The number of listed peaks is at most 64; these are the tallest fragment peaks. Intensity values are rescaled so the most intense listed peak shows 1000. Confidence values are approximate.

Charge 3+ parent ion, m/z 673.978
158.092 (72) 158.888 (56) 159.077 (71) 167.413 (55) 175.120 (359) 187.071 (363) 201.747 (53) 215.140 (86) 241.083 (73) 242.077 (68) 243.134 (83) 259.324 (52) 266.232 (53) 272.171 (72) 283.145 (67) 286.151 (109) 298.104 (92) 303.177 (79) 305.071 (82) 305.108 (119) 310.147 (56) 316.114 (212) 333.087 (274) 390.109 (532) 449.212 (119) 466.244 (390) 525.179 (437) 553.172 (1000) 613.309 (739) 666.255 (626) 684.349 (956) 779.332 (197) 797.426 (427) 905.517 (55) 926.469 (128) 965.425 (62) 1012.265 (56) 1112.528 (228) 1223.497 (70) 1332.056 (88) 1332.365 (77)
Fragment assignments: [(158.092, "y1-NH3"), (159.077, "internal EG-CO"), (175.120, "y1"), (187.071, "internal EG"), (215.140, "internal LE-CO"), (243.134, "internal LE"), (286.151, "y2-NH3"), (298.104, "internal EGE-H2O"), (303.177, "y2"), (316.114, "internal EGE"), (333.087, "b2"), (390.109, "b3"), (449.212, "y3-NH3"), (466.244, "y3"), (525.179, "a4"), (553.172, "b4"), (613.309, "y4"), (666.255, "b5"), (684.349, "y5"), (779.332, "b6"), (797.426, "y6"), (926.469, "y7"), (1112.528, "y9"), (1223.497, "b10")]
Potential peptides:
#1 [Carbamidomethyl]-C[Carbamidomethyl]DGYILEGEELAFYQR (confidence 0.65)
#2 C[Carbamidomethyl]D[Carbamidomethyl]GYILEGEELAFYQR (confidence 0.10)

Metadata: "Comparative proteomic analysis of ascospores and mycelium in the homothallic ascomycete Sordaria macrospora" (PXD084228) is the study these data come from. Organism of origin: Sordaria macrospora. Sample conditions: genotype: wild type; medium: SWG medium. The protease here was trypsin. Acquired on Q Exactive HF with HCD.